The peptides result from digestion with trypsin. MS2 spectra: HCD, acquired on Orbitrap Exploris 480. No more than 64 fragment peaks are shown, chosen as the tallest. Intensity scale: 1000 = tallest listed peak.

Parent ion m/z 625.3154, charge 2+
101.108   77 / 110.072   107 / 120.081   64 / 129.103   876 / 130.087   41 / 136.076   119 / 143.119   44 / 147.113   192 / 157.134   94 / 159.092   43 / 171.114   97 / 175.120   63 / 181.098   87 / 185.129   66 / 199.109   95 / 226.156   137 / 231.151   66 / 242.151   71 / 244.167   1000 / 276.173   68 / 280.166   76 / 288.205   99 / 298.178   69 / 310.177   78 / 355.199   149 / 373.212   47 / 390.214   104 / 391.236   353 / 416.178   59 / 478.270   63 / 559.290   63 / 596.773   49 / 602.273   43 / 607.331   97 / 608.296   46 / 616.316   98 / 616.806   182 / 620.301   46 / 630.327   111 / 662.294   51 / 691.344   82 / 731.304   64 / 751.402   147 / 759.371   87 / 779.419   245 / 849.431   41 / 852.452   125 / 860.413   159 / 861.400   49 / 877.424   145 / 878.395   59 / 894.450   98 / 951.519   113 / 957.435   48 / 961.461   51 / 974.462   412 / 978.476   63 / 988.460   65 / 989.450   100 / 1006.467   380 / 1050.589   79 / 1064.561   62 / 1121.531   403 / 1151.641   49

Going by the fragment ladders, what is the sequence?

The 2+ precursor at m/z 625.3154 corresponds to a neutral mass of 1248.616 Da.

y fragments, read from the C-terminus, starting with one water and one proton (19.018):
y1 147.113: +128.095 = K
y2 244.167: +97.054 = P
y3 373.212: +129.045 = E
y4 559.290: +186.078 = W
y5 630.327: +71.037 = A
y6 759.371: +129.044 = E
y7 860.413: +101.042 = T
y8 974.462: +114.049 = N
y9 1121.531: +147.069 = F
Delta (MH+ - last y): 128.09 = K

Beginning at a proton (1.007), read the b ions from the N-terminus:
b2 276.173: +275.166 = a mass that would fit F + K
b3 390.214: +114.041 = N
b5 620.301: +230.087 = a mass that would fit E + T
b6 691.344: +71.043 = A
b7 877.424: +186.080 = W
b8 1006.467: +129.043 = E
Beyond the last b ion, up to the whole peptide (MH+, less water): 225.15 = a mass that would fit K + P

KFNTEAWEPK, calculated mass 1248.614 Da, is the peptide that was matched.

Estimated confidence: almost certain
Ion assignments:
101.108: a1
120.081: immonium F
129.103: y1-H2O
130.087: y1-NH3
147.113: y1
159.092: immonium W
226.156: y2-H2O
244.167: y2
276.173: b2
355.199: y3-H2O
373.212: y3
390.214: b3
416.178: NTEA internal
559.290: y4
616.316: prec-H2O++
616.806: prec-NH3++
620.301: b5
630.327: y5
691.344: b6
759.371: y6
849.431: a7
860.413: y7
877.424: b7
957.435: y8-NH3
974.462: y8
978.476: a8
988.460: b8-H2O
1006.467: b8
1121.531: y9